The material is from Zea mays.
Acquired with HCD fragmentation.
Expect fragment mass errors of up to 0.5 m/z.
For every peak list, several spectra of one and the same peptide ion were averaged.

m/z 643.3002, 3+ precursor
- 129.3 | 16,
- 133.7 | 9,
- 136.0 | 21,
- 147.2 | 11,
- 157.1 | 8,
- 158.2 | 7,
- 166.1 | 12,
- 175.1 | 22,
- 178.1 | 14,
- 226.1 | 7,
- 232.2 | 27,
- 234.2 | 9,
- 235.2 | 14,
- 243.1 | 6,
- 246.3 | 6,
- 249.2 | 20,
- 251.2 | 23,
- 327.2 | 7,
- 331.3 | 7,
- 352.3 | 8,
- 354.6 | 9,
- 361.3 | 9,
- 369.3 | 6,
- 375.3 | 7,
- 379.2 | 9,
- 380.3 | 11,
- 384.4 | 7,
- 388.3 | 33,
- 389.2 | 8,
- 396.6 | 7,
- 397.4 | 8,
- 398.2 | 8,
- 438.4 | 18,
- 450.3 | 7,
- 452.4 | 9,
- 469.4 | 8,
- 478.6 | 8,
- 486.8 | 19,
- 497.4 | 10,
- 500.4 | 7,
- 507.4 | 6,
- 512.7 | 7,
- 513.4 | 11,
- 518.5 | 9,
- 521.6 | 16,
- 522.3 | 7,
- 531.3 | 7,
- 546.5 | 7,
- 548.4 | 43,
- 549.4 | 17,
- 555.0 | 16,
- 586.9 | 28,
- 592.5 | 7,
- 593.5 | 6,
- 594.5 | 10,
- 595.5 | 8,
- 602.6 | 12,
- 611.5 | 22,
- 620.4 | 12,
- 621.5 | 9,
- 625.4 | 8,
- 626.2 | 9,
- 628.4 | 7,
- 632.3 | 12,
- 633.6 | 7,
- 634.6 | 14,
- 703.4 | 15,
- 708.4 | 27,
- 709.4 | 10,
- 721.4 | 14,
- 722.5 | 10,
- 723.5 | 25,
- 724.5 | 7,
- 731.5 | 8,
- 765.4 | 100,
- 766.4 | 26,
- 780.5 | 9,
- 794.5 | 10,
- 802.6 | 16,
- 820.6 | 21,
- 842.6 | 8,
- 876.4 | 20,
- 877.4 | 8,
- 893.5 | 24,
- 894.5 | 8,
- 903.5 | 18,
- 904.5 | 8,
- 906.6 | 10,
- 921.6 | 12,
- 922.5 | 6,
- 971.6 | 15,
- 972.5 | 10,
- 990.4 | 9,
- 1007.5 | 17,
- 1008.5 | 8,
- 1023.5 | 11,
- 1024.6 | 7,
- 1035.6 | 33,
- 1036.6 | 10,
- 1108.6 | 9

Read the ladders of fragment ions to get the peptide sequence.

The precursor appears at m/z 643.3002 with charge 3+; its neutral mass is 1926.879 Da.

y ladder from the C-terminus, baseline water + proton = 19.018:
y1 175.1: +156.1 = R
y2 232.2: +57.1 = G
y3 331.3: +99.1 = V
y4 388.3: +57.0 = G
y? 548.4: +160.1 = a gap that may be C + G (this step gives no order)
y? 708.4: +160.0 = a gap that may be C + G (this step gives no order)
y? 765.4: +57.0 = G
y? 893.5: +128.1 = K/Q
y? 1007.5: +114.0 = N
y? 1108.6: +101.1 = T
Delta (MH+ - last y): 819.3 = a stretch of undetermined residues

b ladder from the N-terminus, baseline proton = 1.007:
b? 226.1: +225.1 = a gap that may be K/Q + P (this step gives no order)
b? 450.3: +224.2 = a gap that may be H + S (this step gives no order)
b? 507.4: +57.1 = G
b? 620.4: +113.0 = L/I
b? 721.4: +101.0 = T
b? 820.6: +99.2 = V
b? 921.6: +101.0 = T
b? 1035.6: +114.0 = N

Result: [225.1 Da][224.2 Da]GLTVTN(K/Q)G[160.0 Da][160.1 Da]GVGR, incomplete where a mass is shown. L is written for L/I.

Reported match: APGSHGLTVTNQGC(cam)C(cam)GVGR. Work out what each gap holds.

The gap of 225.1 is APG, calculated 225.111.
The gap of 224.2 is SH, calculated 224.091.
The gap of 160.0 is C(cam), calculated 160.031.
The gap of 160.1 is C(cam), calculated 160.031.
Whole peptide: calculated 1926.879 Da, measured 1926.879.

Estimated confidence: very high, 99%
Ions assigned:
y1 175.1
b3 226.1
y2 232.2
y3 331.3
b8++ 361.3
y4 388.3
y4 13C 389.2
b5 450.3
b6 507.4
b11++ 518.5
y5-NH3 531.3
y5 548.4
y5 13C 549.4
y10++ 555.0
b7 620.4
b8-H2O 703.4
y6 708.4
y6 13C 709.4
b8 721.4
y7 765.4
y7 13C 766.4
b9 820.6
y8-NH3 876.4
y8 893.5
y8 13C 894.5
b10-H2O 903.5
b10-H2O 13C 904.5
b10 921.6
b10 13C 922.5
y9-NH3 990.4
y9 1007.5
y9 13C 1008.5
b11 1035.6
b11 13C 1036.6
y10 1108.6